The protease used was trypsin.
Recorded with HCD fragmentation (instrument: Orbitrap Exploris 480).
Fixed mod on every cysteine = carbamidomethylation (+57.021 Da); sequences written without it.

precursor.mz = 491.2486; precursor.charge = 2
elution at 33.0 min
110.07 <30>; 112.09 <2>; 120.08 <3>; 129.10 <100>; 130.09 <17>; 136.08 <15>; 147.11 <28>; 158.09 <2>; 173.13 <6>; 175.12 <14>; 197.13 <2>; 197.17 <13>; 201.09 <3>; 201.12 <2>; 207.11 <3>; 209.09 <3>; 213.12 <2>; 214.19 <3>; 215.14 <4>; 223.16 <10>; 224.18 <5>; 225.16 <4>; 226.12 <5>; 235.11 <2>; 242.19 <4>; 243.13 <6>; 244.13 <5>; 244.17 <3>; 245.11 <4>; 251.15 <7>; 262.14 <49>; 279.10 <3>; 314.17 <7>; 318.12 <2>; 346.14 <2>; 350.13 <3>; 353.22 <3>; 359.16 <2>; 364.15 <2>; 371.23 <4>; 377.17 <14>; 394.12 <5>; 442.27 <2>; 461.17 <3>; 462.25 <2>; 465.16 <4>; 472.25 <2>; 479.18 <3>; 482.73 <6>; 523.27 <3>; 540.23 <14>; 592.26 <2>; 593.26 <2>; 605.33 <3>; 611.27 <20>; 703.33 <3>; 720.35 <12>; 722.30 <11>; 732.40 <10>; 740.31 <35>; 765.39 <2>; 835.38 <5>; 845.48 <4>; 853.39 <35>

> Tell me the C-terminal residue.
K (lysine).

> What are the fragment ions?
* 147.11 = y1 +K
* 262.14 = y2 +D
* 377.17 = y3 +D
* 540.23 = y4 +Y
* 611.27 = y5 +A
* 740.31 = y6 +E
* 853.39 = y7 +L
* 242.19 = b2 +KL
* 371.23 = b3 +E
* 442.27 = b4 +A
* 605.33 = b5 +Y
* 720.35 = b6 +D
* 835.38 = b7 +D
* 129.10 = y1-H2O
* 130.09 = y1-NH3
* 244.13 = y2-H2O
* 245.11 = y2-NH3
* 359.16 = y3-H2O
* 593.26 = y5-H2O
* 722.30 = y6-H2O
* 224.18 = b2-H2O
* 225.16 = b2-NH3
* 353.22 = b3-H2O
* 213.12 = b4-NH3++
* 703.33 = b6-NH3
* 214.19 = a2
* 482.73 = parent-NH3++
* 201.09 = internal EA
* 207.11 = internal AY-CO
* 215.14 = internal LE-CO
* 235.11 = internal AY
* 243.13 = internal LE
* 279.10 = internal YD
* 314.17 = internal LEA
* 346.14 = internal EAY-H2O
* 350.13 = internal AYD
* 364.15 = internal EAY
* 394.12 = internal YDD
* 465.16 = internal AYDD
* 479.18 = internal EAYD
* 136.08 = imm. Y

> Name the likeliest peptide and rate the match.
KLEAYDDK - 0.99

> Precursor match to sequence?
The theoretical value, m/z 491.2480, yields a relative error of +1.2 ppm.

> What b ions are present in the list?
b2, b3, b4, b5, b6 and b7.